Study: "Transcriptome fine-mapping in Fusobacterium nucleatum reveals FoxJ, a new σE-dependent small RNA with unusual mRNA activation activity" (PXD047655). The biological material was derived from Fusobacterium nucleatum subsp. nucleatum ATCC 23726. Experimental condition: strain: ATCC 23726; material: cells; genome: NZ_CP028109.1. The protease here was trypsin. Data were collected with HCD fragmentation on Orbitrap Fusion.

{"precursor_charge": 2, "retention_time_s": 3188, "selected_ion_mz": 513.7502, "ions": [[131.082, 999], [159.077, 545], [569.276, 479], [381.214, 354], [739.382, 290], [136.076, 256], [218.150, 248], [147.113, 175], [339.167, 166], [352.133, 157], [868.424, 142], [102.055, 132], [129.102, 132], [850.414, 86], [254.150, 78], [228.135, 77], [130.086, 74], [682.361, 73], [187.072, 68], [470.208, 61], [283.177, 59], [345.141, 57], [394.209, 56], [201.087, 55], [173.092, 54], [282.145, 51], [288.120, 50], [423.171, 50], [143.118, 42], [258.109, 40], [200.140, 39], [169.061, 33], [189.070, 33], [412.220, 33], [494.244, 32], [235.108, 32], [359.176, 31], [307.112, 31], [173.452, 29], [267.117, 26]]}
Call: SAEGIGMYAK
Match probability: 99%
Modified residues: none
Chemical formula: C44H71N11O15S
Calculated mass: 1025.4852 Da
Precursor mass error: +0.6 ppm
Share of listed intensity explained: 88%
Cleavages seen: 7 of 9
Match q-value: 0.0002
Fragment assignments: 131.082 -> a2, 159.077 -> b2, 569.276 -> y5, 381.214 -> y3, 739.382 -> y7, 136.076 -> immonium Y, 218.150 -> y2, 147.113 -> y1, 352.133 -> internal GMY, 868.424 -> y8, 102.055 -> immonium E, 129.102 -> y1-H2O, 850.414 -> y8-H2O, 228.135 -> internal GIG, 130.086 -> y1-NH3, 682.361 -> y6, 187.072 -> internal EG, 345.141 -> b4, 201.087 -> internal AE, 173.092 -> internal AE-CO, 288.120 -> b3, 423.171 -> internal GMYA, 258.109 -> internal AEG, 200.140 -> y2-H2O, 169.061 -> internal EG-H2O, 189.070 -> internal GM, 494.244 -> y4-H2O, 235.108 -> internal YA, 359.176 -> internal GIGM